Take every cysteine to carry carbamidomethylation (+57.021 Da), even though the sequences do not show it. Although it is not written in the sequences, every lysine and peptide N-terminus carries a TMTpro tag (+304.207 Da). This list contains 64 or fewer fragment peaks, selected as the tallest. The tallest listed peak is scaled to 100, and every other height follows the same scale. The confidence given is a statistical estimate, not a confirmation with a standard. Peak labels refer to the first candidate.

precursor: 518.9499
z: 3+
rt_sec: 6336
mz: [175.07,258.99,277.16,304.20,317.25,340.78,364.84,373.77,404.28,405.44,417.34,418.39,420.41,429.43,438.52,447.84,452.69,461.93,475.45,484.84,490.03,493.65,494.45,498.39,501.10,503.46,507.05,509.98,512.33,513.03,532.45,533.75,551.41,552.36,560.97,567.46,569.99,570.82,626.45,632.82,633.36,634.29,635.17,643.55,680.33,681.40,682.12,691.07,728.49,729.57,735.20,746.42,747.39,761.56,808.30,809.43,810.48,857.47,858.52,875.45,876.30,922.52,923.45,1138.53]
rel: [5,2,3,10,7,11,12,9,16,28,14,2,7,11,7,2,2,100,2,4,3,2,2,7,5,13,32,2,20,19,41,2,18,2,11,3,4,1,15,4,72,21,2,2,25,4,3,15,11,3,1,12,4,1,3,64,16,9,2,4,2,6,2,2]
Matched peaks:
461.93,b5²⁺
633.36,y5
809.43,b4
532.45,y4
405.44,b4²⁺
680.33,b3
634.29,y5 isotope
512.33,b6²⁺
513.03,p-H2O³⁺
551.41,b2
810.48,b4 isotope
404.28,b1
691.07,b9²⁺
626.45,b8²⁺
417.34,y3
746.42,y6
364.84,y6-H2O²⁺
560.97,b7-H2O²⁺
429.43,y7-H2O²⁺
340.78,b3²⁺
304.20,y2
857.47,y7-H2O
373.77,y6²⁺
317.25,y5²⁺
438.52,y7²⁺
922.52,b5
175.07,y1
681.40,b3 isotope
569.99,b7²⁺
747.39,y6 isotope
875.45,y7
567.46,y9-H2O²⁺
418.39,y3 isotope
923.45,b5 isotope
858.52,y7-H2O isotope
552.36,b2 isotope
1138.53,b7
876.30,y7 isotope
Top hit: VFEELTDIER
Confidence in the match: 99%
Mods: only the fixed ones | Formula: C63[13C]7H112N14[15N]2O23 | Error: +1.1 ppm | Explained intensity: 84% | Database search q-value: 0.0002 | Precursor neutral mass: 1553.828 Da | Residues whose order the peaks leave open: none

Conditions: Organism: Mus musculus. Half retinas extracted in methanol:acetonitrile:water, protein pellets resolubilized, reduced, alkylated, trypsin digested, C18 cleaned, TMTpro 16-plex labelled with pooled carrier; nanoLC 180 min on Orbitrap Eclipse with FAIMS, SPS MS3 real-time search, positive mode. Sample details: material: retina; mixed conditions: nine mouse strains at 4, 12 and 18 months, both sexes, plus pooled carrier channel. Enzyme: trypsin. Run on Orbitrap Eclipse, fragmented with CID. The fragment scans are low resolution (about ±0.5 m/z).